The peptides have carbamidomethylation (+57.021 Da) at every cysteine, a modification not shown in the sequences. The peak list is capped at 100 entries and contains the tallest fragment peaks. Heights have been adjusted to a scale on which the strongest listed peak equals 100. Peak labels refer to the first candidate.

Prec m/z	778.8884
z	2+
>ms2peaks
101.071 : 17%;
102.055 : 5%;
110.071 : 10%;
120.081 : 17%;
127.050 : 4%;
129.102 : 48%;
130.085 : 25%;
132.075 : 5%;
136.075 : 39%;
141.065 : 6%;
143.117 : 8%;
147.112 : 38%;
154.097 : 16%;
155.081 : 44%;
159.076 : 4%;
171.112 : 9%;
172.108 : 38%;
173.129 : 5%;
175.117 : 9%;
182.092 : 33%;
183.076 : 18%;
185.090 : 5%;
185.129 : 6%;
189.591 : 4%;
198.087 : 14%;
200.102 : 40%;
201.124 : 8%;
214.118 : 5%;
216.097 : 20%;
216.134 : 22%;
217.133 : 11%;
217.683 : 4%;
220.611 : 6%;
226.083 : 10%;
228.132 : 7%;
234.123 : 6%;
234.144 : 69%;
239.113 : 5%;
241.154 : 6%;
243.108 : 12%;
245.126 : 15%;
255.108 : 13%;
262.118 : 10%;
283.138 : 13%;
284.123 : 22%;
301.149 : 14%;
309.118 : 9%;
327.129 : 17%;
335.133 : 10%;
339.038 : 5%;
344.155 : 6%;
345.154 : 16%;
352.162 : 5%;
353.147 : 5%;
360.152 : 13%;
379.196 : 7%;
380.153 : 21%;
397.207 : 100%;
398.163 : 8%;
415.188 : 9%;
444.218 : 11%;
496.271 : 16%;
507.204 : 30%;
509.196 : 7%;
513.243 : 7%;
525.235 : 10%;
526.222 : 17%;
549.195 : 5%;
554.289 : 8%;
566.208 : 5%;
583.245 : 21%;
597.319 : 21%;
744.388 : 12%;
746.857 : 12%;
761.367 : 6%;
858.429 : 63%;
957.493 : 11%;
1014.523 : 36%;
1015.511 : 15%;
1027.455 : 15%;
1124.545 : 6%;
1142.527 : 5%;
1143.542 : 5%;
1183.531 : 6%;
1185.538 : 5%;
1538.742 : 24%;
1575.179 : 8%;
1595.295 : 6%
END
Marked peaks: 147.112 = y1+ +K, 234.144 = y2+ +S, 397.207 = y3+ +Y, 496.271 = y4+ +V, 597.319 = y5+ +T, 744.388 = y6+ +F, 858.429 = y7+ +N, 957.493 = y8+ +V, 1014.523 = y9+ +G, 200.102 = b2+ +QA, 301.149 = b3+ +T, 415.188 = b4+ +N, 129.102 = y1-H2O+, 130.085 = y1-NH3+, 216.134 = y2-H2O+, 379.196 = y3-H2O+, 182.092 = b2-H2O+, 183.076 = b2-NH3+, 283.138 = b3-H2O+, 284.123 = b3-NH3+, 398.163 = b4-NH3+, 525.235 = b5-H2O+, 526.222 = b5-NH3+, 583.245 = b6-NH3+, 1143.542 = b11-NH3+, 101.071 = a1+, 172.108 = a2+, 173.129 = int TV-CO, 198.087 = int TN-H2O, 201.124 = int TV, 214.118 = int VN, 216.097 = int TN, 234.123 = int NF-CO, 243.108 = int NQ, 262.118 = int NF, 344.155 = int TNQ, 120.081 = imm. F, 136.075 = imm. Y
Rank 1: QATNQGVNFTVYSK (prob. 0.99)
Intensity explained: 64% | Bonds covered: 12 of 13 | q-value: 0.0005 | Precursor neutral mass: 1555.762 Da

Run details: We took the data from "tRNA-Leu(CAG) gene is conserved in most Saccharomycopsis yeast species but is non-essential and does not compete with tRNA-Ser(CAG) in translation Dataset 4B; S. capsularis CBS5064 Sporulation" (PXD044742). Sample origin: Saccharomycopsis capsularis. The study asks whether the conserved tRNA-Leu(CAG) gene of Saccharomycopsis yeasts causes CUG codons to be read as leucine as well as serine, particularly in meiosis and sporulation genes. This dataset holds shotgun proteomics of sporulating Saccharomycopsis capsularis strain CBS 5064 cultures, searched for CUG-site amino acid identity. Conditions of this sample: strain: CBS 5064; material: cells; treatment: sporulation conditions; medium: YM agar; time: 24 days at 25 °C. The protease here was trypsin. Instrument used: Q Exactive. Where isotope peaks gave a fragment's charge, it was converted to its singly charged m/z.